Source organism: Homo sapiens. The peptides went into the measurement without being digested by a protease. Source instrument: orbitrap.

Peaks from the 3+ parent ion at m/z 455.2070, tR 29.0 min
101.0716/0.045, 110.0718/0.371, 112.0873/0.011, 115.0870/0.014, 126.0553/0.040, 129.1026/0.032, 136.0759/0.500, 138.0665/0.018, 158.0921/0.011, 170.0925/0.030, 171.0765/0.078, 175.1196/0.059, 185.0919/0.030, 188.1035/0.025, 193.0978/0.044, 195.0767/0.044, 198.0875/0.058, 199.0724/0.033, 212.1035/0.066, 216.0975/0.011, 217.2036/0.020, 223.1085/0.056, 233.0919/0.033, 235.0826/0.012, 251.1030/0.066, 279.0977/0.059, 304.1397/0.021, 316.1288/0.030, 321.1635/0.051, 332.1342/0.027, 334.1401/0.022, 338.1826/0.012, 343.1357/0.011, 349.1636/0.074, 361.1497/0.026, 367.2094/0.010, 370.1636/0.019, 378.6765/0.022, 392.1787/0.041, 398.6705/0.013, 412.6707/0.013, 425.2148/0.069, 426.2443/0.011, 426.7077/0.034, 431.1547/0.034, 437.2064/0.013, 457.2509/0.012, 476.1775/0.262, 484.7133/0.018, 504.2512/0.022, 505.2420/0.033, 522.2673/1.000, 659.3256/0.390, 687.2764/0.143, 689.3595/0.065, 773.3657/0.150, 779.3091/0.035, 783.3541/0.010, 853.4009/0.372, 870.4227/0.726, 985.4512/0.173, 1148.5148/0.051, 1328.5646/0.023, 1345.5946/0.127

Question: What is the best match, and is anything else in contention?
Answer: QSYDPNHPSYR - near certain

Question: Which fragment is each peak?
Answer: 101.0716 (a1+); 110.0718 (Imm-H); 112.0873 (Imm-R-NH3); 136.0759 (Imm-Y); 158.0921 (y1-NH3+); 175.1196 (y1+); 185.0919 (internal PS); 188.1035 (a2+); 198.0875 (b2-H2O+); 199.0724 (b2-NH3+); 212.1035 (internal PN); 216.0975 (b2+); 223.1085 (internal SY-CO); 233.0919 (internal SY-H2O); 251.1030 (internal SY); 279.0977 (internal YD); 321.1635 (y5-H2O++); 338.1826 (y2+); 349.1636 (internal PNH); 361.1497 (b3-H2O+); 378.6765 (y6-NH3++); 412.6707 (b7-H2O++); 425.2148 (y3+); 426.7077 (y7-H2O++); 476.1775 (b4-H2O+); 484.7133 (y8-NH3++); 504.2512 (y4-H2O+); 505.2420 (y4-NH3+); 522.2673 (y4+); 659.3256 (y5+); 687.2764 (b6-H2O+); 773.3657 (y6+); 853.4009 (y7-NH3+); 870.4227 (y7+); 985.4512 (y8+); 1148.5148 (y9+)